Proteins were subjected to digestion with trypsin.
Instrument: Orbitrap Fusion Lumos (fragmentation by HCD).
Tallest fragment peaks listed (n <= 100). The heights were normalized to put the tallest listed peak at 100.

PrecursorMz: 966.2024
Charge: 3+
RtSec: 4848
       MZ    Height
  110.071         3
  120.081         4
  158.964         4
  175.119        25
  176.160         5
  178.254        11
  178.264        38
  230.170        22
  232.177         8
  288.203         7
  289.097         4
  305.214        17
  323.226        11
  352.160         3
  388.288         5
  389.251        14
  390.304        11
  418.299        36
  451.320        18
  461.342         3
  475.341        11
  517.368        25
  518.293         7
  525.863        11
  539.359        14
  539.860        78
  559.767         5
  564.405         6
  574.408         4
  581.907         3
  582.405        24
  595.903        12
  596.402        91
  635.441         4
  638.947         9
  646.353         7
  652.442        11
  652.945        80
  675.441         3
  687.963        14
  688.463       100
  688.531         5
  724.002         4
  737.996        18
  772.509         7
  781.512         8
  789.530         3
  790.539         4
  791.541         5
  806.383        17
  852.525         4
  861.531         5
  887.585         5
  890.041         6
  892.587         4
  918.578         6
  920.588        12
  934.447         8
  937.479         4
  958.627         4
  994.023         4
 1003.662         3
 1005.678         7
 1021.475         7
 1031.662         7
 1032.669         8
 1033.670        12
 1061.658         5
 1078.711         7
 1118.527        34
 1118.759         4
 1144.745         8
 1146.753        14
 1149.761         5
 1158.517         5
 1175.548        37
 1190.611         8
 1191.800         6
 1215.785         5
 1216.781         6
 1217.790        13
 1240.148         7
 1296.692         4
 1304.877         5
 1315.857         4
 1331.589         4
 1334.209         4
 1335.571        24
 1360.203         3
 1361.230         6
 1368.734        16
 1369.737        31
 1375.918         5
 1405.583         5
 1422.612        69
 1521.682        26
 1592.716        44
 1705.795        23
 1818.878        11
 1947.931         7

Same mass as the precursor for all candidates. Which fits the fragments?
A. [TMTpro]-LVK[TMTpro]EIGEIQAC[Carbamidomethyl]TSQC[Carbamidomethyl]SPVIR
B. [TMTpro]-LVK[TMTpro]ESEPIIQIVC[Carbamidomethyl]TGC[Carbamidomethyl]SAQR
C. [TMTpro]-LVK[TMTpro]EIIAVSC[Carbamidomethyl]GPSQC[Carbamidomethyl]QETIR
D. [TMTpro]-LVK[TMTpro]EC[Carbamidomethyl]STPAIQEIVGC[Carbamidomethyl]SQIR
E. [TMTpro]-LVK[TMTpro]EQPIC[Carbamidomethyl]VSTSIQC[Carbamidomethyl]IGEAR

C, that is, [TMTpro]-LVK[TMTpro]EIIAVSC[Carbamidomethyl]GPSQC[Carbamidomethyl]QETIR. The counts of b and y ions that match are 14 for A, 10 for B, 35 for C, 11 for D and 10 for E.

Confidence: 0.99
Matched peaks: 175.12 (y(1)) | 288.20 (y(2)) | 289.10 (internal QC[Carbamidomethyl]) | 305.21 (intact tag) | 389.25 (y(3)) | 390.30 (a(1)) | 418.30 (b(1)) | 475.34 (b(3)++) | 517.37 (b(2)) | 518.29 (y(4)) | 539.86 (b(4)++) | 559.77 (y(9)++) | 596.40 (b(5)++) | 646.35 (y(5)) | 652.95 (b(6)++) | 675.44 (internal K[TMTpro]EI) | 688.46 (b(7)++) | 738.00 (b(8)++) | 772.51 (b(9)-H2O++) | 781.51 (b(9)++) | 806.38 (y(6)) | 852.53 (b(10)-H2O++) | 861.53 (b(10)++) | 890.04 (b(11)++) | 934.45 (y(7)) | 1021.48 (y(8)) | 1078.71 (b(4)) | 1118.53 (y(9)) | 1158.52 (y(10)-NH3) | 1175.55 (y(10)) | 1190.61 (y(18)++) | 1191.80 (b(5)) | 1240.15 (y(19)++) | 1296.69 (b(18)-NH3++) | 1304.88 (b(6)) | 1335.57 (y(11)) | 1375.92 (b(7)) | 1405.58 (y(12)-NH3) | 1422.61 (y(12)) | 1521.68 (y(13)) | 1592.72 (y(14)) | 1705.80 (y(15)) | 1818.88 (y(16)) | 1947.93 (y(17))